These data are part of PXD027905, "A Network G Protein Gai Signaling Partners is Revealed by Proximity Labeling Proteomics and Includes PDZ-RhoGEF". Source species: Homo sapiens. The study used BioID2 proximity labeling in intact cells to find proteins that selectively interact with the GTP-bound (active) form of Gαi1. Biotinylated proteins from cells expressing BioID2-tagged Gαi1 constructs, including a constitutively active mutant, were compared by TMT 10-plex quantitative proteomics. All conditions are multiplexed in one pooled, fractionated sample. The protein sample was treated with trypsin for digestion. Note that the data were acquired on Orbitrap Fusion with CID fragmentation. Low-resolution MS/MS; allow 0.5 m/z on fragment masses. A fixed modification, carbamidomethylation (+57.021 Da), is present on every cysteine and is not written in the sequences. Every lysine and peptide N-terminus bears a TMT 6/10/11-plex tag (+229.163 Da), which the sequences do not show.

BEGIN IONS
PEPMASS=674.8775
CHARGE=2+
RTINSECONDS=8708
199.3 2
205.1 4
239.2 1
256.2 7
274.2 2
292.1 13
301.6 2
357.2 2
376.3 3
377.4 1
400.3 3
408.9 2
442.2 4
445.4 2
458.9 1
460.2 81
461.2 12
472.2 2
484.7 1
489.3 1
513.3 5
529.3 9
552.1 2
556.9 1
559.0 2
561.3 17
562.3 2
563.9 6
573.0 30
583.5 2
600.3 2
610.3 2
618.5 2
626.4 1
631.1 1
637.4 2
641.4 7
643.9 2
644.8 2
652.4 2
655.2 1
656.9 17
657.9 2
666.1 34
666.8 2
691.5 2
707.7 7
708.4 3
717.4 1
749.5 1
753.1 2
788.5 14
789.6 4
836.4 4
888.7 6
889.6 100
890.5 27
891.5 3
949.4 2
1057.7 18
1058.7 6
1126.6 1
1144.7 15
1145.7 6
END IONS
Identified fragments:
mz,ion
205.1,y1
292.1,y2
400.3,b2
442.2,y4-H2O
460.2,y4
461.2,y4 iso1
513.3,b3
561.3,y5
562.3,y5 iso1
641.4,b4
666.1,precursor-H2O^2
708.4,y6
788.5,b5
789.6,b5 iso1
836.4,y7
889.6,b6
890.5,b6 iso1
1057.7,b8
1058.7,b8 iso1
1144.7,b9
1145.7,b9 iso1
Candidate sequences:
1. AVLQFTPASW - 0.99
Elemental formula: C62[13C]4H98N13[15N]O16
Share of listed intensity explained: 72%
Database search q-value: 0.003
Protein match: Phosphatidylserine synthase 1 (PTDSS1, P48651)
Organism: Homo sapiens
Residues the ladder does not order: A1-V2, P7-A8